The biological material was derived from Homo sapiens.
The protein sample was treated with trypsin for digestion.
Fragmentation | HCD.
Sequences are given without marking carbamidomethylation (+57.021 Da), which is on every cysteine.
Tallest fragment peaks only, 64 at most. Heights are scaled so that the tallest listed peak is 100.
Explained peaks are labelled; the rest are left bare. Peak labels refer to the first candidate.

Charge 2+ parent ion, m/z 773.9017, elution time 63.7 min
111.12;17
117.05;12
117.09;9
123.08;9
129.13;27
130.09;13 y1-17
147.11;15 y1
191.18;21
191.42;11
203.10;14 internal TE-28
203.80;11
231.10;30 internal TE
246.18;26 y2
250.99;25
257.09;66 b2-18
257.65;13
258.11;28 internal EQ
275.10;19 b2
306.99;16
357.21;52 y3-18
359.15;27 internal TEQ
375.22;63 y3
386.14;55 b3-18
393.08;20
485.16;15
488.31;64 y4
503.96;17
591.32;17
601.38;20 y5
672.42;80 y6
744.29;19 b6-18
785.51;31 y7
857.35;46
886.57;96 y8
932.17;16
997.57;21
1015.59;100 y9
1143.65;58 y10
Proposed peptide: [Acetyl]-MTEQETLALLEVK
P(correct): 0.99
Next best: none
Mods: acetylation on the N-terminus | Calculated mass: 1545.7960 Da | Mass error: -4.6 ppm | Intensity explained: 73% | Protein match: Transmembrane protein 79 (TMEM79, Q9BSE2)